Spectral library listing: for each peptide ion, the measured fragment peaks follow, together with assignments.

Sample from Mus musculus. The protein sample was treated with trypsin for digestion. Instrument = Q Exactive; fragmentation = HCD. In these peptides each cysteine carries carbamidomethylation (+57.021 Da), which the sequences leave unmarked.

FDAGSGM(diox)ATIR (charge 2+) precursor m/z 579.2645
```
84.044=12
84.081=13
86.060=3
86.097=26 Imm-L/I
101.071=7 internal AG-CO
102.055=8
110.071=7
120.080=100 Imm-F
129.066=6 internal AG
129.102=13
130.086=7
136.075=11
143.118=4
147.112=7
158.092=4 y1-NH3+
159.076=9 internal DA-CO
171.076=3
173.092=3 internal AT
173.128=4
175.110=3
175.118=22 y1+
185.091=3
187.071=7 internal DA
187.143=9 internal TI-CO
191.117=7
215.139=3 internal TI
216.097=5 internal AGS
217.096=18
227.102=5
235.107=32 a2+
244.093=4 internal DAG
251.102=6
263.102=51 b2+
274.128=6
288.202=4 y2+
302.869=5
375.183=4 y7-H2O++
384.191=3 y7++
389.249=5 y3+
403.693=7 y8-H2O++
413.488=3
460.287=8 y4+
472.263=4
476.281=4
537.236=3
604.342=3
622.297=4
623.315=5 y5+
680.337=29 y6+
689.096=5
717.424=4
767.368=21 y7+
769.363=9
806.381=3 y8-H2O+
824.391=43 y8+
842.434=4
856.393=3
877.417=3 y9-H2O+
895.426=48 y9+
943.519=9
957.444=4
1010.452=20 y10+
1029.575=6
1057.568=4
```
Posterior probability: 90%